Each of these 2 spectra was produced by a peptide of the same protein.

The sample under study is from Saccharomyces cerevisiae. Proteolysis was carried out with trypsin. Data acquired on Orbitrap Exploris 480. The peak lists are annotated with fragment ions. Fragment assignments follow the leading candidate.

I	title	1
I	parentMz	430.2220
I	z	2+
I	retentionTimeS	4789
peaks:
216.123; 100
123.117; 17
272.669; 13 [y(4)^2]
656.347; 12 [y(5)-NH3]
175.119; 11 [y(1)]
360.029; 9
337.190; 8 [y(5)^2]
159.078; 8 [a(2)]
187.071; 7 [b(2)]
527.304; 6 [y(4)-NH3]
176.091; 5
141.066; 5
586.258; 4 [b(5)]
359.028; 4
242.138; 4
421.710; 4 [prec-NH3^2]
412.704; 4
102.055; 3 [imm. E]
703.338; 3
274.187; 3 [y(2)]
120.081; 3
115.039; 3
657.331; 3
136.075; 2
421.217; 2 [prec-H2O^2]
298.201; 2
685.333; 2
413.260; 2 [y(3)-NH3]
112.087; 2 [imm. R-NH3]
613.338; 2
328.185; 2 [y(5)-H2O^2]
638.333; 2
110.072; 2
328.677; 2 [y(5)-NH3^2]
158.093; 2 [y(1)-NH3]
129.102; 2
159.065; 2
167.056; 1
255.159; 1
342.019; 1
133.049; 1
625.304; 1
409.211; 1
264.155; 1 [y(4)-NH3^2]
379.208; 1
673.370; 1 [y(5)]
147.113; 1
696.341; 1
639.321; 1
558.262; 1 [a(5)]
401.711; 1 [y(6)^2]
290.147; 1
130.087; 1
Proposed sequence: GEENRVR [98%]

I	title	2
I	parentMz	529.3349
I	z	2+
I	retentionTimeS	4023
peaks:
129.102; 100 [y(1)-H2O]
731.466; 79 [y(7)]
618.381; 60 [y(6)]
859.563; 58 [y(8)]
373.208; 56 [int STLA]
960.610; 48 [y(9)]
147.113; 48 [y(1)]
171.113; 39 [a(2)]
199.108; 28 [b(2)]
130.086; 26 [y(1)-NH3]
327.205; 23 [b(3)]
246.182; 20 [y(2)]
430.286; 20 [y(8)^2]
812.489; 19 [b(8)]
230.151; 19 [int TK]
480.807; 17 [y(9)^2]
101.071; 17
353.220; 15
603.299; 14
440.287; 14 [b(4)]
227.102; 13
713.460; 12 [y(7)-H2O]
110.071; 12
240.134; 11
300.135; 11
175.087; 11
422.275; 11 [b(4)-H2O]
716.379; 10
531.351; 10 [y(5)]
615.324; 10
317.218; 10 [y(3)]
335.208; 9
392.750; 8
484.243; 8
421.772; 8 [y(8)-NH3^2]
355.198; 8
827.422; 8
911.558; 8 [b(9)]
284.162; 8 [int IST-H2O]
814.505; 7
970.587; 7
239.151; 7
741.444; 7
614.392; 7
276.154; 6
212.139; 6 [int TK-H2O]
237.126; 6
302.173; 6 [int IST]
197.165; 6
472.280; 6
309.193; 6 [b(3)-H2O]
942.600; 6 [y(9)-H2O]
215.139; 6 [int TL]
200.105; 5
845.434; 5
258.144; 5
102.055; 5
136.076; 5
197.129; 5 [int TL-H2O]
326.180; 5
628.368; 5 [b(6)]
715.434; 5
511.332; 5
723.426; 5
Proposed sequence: PTKISTLAVK [99%]

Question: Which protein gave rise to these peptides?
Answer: Cytochrome b-c1 complex subunit 2, mitochondrial (QCR2, P07257).

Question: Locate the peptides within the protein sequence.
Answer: PTKISTLAVK (25-34), GEENRVR (226-232).

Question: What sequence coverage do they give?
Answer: Of 368 residues, they cover 17 (5%).